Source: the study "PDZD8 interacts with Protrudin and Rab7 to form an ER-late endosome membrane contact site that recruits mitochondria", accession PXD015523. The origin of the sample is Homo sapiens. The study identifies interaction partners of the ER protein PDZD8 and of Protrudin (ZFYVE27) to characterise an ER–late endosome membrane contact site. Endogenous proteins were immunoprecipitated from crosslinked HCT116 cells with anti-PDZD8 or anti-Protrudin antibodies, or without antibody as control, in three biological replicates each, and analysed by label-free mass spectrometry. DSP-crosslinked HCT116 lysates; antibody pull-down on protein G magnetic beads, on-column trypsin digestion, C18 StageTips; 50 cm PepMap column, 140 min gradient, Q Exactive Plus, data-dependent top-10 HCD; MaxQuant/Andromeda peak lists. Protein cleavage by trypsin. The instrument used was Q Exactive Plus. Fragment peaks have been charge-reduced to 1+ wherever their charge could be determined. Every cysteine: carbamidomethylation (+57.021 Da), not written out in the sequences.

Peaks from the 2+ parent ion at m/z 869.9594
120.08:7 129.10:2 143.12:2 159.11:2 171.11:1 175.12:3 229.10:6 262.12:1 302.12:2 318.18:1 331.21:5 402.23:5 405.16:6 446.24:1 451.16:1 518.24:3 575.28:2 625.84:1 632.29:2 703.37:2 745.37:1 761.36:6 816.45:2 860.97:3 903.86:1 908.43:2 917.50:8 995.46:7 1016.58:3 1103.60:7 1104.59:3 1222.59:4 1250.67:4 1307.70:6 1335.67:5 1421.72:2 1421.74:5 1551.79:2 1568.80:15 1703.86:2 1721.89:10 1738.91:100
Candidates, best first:
1. GIFNGFSVTLKEDGVR: 99%
Modified residues: none; Precursor error: -0.4 ppm; Intensity explained: 70%; Organism: Homo sapiens; Observed mass: 1737.904 Da; Residues the ladder does not order: G1-I2, G14-V15
Ions assigned:
120.08	Imm-F
143.12	a2
171.11	b2
175.12	y1
318.18	b3
331.21	y3
446.24	y4
575.28	y5
625.84	y11(2+)
703.37	y6
816.45	y7
917.50	y8
1016.58	y9
1103.60	y10
1250.67	y11
1307.70	y12
1421.74	y13
1551.79	y14-NH3
1568.80	y14
1738.91	precursor